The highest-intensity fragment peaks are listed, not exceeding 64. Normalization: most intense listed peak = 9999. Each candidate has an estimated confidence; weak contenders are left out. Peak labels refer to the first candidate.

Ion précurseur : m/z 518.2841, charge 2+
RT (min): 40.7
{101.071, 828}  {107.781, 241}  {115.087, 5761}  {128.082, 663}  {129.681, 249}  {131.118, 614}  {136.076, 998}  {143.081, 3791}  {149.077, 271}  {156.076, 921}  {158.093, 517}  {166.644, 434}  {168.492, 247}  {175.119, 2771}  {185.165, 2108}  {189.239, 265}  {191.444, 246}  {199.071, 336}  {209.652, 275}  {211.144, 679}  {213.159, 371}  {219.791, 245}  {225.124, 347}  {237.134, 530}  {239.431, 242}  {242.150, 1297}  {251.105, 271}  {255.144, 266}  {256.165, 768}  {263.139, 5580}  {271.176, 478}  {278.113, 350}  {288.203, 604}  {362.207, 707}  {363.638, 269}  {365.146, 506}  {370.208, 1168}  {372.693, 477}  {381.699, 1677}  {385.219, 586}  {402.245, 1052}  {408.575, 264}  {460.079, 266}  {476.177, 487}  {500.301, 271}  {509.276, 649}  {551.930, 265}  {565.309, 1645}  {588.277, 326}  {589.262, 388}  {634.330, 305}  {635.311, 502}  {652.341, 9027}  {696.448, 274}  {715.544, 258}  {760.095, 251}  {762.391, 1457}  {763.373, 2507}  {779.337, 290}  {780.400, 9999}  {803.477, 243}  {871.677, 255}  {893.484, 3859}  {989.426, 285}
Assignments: 175.119 = y1 +R, 288.203 = y2 +I, 402.245 = y3 +N, 565.309 = y4 +Y, 652.341 = y5 +S, 780.400 = y6 +Q, 893.484 = y7 +I, 143.081 = b1 +[+43.0058]-V, 256.165 = b2 +I, 158.093 = y1-17, 271.176 = y2-17, 385.219 = y3-17, 635.311 = y5-17, 762.391 = y6-18, 763.373 = y6-17, 381.699 = y6-18^2, 115.087 = a1, 509.276 = precursor-18^2, 242.150 = int(IQ), 251.105 = int(SY), 278.113 = int(YN), 365.146 = int(SYN), 101.071 = immonium Q, 136.076 = immonium Y
Putative peptide: [+43.0058]-VIQSYNIR, probability 0.99
Mods: carbamylation on the N-terminus
Molecular formula: C45H74N14O14
Theoretical neutral mass: 1034.5509 Da
Precursor error: +2.7 ppm
Source protein: Alpha-actinin-2 (ACTN2, P35609)
Location: 585-592
Species: Homo sapiens
Order not shown by the fragments: none

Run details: The biological material was derived from Homo sapiens. Enzyme used for proteolysis: trypsin. MS/MS fragmentation: HCD.